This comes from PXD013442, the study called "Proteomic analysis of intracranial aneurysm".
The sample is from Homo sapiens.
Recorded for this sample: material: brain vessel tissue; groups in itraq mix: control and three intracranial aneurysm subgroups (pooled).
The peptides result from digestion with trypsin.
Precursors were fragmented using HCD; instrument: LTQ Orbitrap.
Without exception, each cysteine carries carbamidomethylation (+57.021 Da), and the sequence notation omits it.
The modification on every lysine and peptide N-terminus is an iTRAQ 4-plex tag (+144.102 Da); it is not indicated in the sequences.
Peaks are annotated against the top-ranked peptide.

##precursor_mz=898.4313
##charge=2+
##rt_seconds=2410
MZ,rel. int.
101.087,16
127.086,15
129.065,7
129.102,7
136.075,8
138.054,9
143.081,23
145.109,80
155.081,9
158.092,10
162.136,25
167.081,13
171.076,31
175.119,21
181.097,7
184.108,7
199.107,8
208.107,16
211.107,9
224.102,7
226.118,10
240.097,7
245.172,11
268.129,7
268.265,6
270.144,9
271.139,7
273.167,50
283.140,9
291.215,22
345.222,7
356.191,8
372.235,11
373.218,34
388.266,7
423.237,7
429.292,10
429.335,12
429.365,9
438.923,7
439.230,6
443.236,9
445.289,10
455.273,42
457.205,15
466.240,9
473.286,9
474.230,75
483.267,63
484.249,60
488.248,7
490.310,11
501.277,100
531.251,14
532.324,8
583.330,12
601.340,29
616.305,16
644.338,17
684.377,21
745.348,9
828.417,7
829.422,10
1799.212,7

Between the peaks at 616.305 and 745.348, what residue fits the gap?
Observed 129.043, residue mass 129.043, matched to glutamate (E).

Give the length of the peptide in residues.
The peptide is 13 residues long.

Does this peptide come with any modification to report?
None to report.

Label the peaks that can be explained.
501.277 (y4) | 145.109 (whole tag) | 483.267 (y4-H2O) | 484.249 (y4-NH3) | 273.167 (b1) | 455.273 (b3-H2O) | 373.218 (y3) | 601.340 (b4) | 175.119 (y1) | 684.377 (b5-H2O) | 616.305 (y5) | 457.205 (y7-H2O 2+) | 583.330 (b4-H2O) | 372.235 (b2) | 245.172 (a1) | 445.289 (a3) | 158.092 (y1-NH3) | 226.118 (internal-QP) | 473.286 (b3) | 745.348 (y6) | 356.191 (y3-NH3) | 136.075 (immonium Y) | 199.107 (internal-PT) | 181.097 (internal-PT-H2O)

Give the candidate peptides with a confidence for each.
QVTQTYWEDQPTR [secure]

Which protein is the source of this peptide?
Thrombospondin-2 (THBS2, P35442), residues 1044 to 1056.